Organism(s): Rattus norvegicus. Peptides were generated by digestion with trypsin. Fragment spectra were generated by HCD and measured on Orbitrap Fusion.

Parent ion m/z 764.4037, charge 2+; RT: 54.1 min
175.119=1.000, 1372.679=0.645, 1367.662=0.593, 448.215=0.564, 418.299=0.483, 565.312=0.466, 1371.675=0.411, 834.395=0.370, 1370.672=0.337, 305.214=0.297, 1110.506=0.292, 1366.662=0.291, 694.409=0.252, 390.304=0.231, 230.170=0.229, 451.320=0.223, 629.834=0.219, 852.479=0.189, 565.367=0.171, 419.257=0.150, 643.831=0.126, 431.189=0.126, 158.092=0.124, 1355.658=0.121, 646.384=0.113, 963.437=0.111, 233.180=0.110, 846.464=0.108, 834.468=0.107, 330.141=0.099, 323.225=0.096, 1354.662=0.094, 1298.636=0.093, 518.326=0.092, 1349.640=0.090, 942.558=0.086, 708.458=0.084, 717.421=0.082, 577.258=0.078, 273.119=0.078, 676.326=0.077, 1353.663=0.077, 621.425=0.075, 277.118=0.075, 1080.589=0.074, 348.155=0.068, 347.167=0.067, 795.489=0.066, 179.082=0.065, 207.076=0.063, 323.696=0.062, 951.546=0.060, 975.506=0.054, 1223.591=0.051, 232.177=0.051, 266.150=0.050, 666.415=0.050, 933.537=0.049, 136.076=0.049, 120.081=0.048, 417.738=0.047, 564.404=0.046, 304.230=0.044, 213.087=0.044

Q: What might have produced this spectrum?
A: {"(+304.21)-LFEASVETGDR": "99%"}

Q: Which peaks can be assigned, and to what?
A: [(175.119, "y1"), (347.167, "y3"), (448.215, "y4"), (577.258, "y5"), (676.326, "y6"), (834.395, "y8"), (963.437, "y9"), (1110.506, "y10"), (418.299, "b1"), (565.367, "b2"), (694.409, "b3"), (852.479, "b5"), (951.546, "b6"), (1080.589, "b7"), (158.092, "y1-NH3"), (273.119, "y2-NH3"), (330.141, "y3-NH3"), (431.189, "y4-NH3"), (834.468, "b5-H2O"), (933.537, "b6-H2O"), (390.304, "a1"), (666.415, "a3"), (277.118, "int FE"), (348.155, "int FEA"), (120.081, "Imm-F"), (305.214, "tag ion")]

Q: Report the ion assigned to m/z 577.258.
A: The peak at m/z 577.258 is the ion y5, which here means the last 5 residues (ETGDR), charge 1+.

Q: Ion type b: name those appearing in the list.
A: b1, b2, b3, b5, b6 and b7.

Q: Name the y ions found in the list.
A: y1, y3, y4, y5, y6, y8, y9 and y10.